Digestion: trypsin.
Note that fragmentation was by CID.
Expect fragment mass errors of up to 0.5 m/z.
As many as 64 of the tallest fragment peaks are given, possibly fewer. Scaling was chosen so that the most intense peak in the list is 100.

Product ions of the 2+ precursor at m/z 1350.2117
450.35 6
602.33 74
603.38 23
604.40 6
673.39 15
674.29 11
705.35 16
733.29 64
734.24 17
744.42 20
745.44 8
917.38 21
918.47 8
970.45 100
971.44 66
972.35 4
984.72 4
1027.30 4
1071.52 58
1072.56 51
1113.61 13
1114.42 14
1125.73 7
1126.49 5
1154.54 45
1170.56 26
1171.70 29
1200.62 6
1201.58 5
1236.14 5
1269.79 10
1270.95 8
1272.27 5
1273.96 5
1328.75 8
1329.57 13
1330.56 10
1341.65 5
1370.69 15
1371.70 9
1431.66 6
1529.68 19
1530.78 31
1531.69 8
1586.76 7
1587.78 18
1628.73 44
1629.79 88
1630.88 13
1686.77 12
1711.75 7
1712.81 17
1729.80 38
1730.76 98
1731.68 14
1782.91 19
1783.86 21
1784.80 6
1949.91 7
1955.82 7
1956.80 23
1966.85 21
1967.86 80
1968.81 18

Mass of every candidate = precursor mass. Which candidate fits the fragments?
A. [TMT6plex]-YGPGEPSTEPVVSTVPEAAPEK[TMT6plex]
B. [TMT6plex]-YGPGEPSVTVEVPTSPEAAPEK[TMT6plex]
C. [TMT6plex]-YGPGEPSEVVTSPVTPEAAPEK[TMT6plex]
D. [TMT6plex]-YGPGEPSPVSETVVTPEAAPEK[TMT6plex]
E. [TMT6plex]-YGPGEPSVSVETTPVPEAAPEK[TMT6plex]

D fits best.

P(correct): 0.99
Peaks accounted for:
970.45: y7
602.33: y3
971.44: y7 isotope
733.29: b5
1071.52: y8
1154.54: y21++
1628.73: b14
1729.80: b15
1170.56: y9
603.38: y3 isotope
917.38: b7
1966.85: y17
1783.86: y15 isotope
744.42: y5
1529.68: b13
1782.91: y15
1712.81: b15-NH3
734.24: b5 isotope
705.35: a5
1370.69: y11
673.39: y4
1329.57: b11
1113.61: b9
1269.79: y10
1330.56: b11 isotope
1371.70: y11 isotope
745.44: y5 isotope
1270.95: y10 isotope
918.47: b7 isotope
1586.76: y13
1955.82: b17
1949.91: y17-NH3
1125.73: y20++
1711.75: b15-H2O
1200.62: b10
450.35: b2
1201.58: b10 isotope